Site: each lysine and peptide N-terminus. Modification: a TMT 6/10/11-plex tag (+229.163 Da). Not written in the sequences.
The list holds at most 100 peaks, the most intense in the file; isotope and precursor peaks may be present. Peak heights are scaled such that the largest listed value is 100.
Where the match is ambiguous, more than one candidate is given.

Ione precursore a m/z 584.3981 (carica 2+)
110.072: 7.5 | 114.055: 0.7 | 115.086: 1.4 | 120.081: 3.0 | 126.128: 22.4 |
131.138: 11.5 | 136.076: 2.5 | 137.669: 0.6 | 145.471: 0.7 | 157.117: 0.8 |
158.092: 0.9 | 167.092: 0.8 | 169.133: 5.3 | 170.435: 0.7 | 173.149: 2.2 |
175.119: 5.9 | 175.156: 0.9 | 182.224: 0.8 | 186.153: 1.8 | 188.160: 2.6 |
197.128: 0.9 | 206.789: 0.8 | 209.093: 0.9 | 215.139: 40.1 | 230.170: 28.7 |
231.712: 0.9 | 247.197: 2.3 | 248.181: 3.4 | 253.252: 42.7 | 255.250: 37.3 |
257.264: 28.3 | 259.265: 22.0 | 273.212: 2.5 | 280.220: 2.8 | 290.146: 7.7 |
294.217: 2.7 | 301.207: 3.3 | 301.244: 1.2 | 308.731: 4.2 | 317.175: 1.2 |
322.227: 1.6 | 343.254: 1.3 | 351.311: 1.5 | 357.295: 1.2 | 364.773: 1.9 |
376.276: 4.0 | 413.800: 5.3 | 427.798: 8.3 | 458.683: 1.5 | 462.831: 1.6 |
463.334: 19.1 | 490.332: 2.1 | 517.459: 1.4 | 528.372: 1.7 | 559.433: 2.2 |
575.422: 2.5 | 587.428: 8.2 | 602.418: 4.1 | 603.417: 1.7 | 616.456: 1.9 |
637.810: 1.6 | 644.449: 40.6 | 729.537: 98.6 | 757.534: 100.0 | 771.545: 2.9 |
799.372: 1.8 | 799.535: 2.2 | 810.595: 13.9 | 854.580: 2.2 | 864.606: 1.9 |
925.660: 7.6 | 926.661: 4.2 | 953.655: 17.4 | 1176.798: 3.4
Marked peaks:
y2 215.139
b1 587.428
b2 644.449
b3 757.534
b4 854.580
b4²⁺ 427.798
b5 953.655
y2-H2O 197.128
a1 559.433
a2 616.456
a3 729.537
a5 925.660
whole tag 230.170
reporter 126.128
reporter 131.138
a5 M+1 926.661
Best match: KGIPVPV (confidence 90%)
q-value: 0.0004; Source protein: COP9 signalosome complex subunit 4 (KIW84_074812, A0A9D4VTR6); Position in protein: 391-397

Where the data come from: The sample was prepared from Lathyrus oleraceus subsp. oleraceus. Conditions of this sample: material: seed protein isolate. Digestion enzyme: trypsin. Acquired on Q Exactive.